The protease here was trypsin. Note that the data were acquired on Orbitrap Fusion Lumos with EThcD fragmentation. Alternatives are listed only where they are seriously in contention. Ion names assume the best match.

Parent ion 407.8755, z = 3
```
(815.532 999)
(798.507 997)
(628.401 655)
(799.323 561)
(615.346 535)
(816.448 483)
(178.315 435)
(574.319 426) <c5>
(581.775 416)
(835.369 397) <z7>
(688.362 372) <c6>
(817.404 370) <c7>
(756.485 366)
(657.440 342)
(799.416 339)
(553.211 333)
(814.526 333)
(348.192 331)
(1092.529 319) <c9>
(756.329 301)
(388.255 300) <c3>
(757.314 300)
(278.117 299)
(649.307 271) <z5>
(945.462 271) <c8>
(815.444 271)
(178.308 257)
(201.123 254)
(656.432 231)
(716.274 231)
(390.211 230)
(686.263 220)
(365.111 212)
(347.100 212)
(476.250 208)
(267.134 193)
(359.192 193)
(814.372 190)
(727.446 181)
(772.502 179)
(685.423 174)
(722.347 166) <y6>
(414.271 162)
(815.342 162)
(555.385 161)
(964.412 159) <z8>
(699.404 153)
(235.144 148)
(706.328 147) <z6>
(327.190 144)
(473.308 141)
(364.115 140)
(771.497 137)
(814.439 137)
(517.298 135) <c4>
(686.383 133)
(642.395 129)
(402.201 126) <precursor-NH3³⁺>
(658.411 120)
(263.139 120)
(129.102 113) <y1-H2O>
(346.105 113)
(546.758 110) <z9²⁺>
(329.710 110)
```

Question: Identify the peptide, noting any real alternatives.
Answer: LKEEGNEQFK [99%]

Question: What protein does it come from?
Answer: Tetratricopeptide repeat protein 1 (TTC1, Q99614), residues 119 to 128.

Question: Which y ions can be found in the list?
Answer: y6.